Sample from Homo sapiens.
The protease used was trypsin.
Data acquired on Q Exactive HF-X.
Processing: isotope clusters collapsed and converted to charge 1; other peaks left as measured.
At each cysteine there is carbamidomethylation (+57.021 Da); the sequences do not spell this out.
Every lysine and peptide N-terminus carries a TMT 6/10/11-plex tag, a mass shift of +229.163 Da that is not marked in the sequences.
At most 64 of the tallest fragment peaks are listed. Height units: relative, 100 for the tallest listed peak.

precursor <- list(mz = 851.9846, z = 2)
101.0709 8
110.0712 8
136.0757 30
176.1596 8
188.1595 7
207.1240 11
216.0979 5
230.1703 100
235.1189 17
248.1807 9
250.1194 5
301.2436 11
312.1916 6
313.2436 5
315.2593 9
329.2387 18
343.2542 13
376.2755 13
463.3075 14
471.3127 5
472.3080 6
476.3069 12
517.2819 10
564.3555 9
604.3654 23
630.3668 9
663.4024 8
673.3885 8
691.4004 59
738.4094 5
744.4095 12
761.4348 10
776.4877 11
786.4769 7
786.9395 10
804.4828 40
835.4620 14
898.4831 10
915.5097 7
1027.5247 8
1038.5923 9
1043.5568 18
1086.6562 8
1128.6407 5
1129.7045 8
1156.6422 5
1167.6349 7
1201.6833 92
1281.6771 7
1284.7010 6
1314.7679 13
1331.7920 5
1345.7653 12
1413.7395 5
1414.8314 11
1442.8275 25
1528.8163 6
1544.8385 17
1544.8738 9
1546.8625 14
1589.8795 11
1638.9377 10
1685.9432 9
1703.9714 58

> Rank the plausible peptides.
LQEKEDLQEL
P(correct): 0.98
Alternatives: -

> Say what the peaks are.
343.2542 [b(1)] | 471.3127 [b(2)] | 1086.6562 [b(5)] | 1201.6833 [b(6)] | 1314.7679 [b(7)] | 1442.8275 [b(8)] | 315.2593 [a(1)] | 1414.8314 [a(8)] | 101.0709 [imm Q] | 230.1703 [whole tag]